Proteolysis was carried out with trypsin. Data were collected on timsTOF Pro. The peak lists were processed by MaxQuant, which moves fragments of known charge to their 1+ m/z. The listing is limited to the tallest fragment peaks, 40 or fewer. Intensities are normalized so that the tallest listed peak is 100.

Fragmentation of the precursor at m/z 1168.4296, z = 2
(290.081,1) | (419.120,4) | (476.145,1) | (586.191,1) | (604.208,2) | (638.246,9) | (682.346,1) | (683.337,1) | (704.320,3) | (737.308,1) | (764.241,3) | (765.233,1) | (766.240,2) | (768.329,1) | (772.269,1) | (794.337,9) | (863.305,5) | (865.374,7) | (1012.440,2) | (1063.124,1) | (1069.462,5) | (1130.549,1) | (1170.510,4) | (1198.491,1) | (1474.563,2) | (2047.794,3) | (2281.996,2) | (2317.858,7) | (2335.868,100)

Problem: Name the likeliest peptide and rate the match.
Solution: C(+57.02)EEGQC(+57.02)VC(+57.02)DEGFAGVDC(+57.02)SEK, secure, 99%

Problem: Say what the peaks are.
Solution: 290.081 b2; 419.120 b3; 476.145 b4; 586.191 b5-H2O; 604.208 b5; 638.246 y5; 737.308 y6; 764.241 b6; 794.337 y7; 863.305 b7; 865.374 y8; 1012.440 y9; 1069.462 y10; 2335.868 precursor